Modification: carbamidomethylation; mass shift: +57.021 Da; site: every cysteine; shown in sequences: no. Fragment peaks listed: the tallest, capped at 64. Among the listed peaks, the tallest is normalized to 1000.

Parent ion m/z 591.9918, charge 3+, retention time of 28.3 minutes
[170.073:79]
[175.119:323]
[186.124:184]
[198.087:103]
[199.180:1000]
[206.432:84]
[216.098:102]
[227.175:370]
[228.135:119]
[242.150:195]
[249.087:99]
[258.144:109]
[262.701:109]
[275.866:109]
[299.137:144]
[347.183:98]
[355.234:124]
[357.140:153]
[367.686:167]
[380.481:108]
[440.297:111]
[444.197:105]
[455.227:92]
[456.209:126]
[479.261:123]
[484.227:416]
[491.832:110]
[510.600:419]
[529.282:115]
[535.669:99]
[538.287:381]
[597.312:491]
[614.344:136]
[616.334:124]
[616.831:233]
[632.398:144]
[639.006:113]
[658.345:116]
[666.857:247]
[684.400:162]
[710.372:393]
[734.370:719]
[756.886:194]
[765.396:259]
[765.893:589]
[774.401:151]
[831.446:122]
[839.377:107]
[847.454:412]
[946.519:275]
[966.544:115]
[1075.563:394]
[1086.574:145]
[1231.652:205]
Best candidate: IIQSTGVEVIHLGHDR (confidence 0.99)
Chemical formula: C77H128N24O24 | Theoretical neutral mass: 1772.9533 Da | Bonds covered: 11 of 15 | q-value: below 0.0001 | From protein: Fused isobutyryl-CoA mutase (icmF, A5FHG1) | Position in protein: 35-50 | Species: Flavobacterium johnsoniae | Neutral mass: 1772.954 Da | Residues whose order the peaks leave open: G6-V7, G13-D15
Explained peaks:
175.119,y1
484.227,y4
597.312,y5
734.370,y6
367.686,y6 2+
847.454,y7
946.519,y8
1075.563,y9
538.287,y9 2+
1231.652,y11
616.334,y11 2+
666.857,y12 2+
710.372,y13 2+
774.401,y14 2+
227.175,b2
355.234,b3
529.282,y9-H2O 2+
658.345,y12-NH3 2+
765.396,y14-H2O 2+
765.893,y14-NH3 2+
199.180,a2
198.087,int QS-H2O
216.098,int QS
242.150,int IQ
258.144,int TGV
479.261,int EVIH

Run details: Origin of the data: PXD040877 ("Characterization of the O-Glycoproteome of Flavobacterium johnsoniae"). Sampled organism(s): Flavobacterium johnsoniae UW101. Recorded for this sample: strain: UW101; extract: SDS-PAGE gel bands, trypsin digest. The peptides result from digestion with trypsin. The instrument was Orbitrap Fusion Lumos.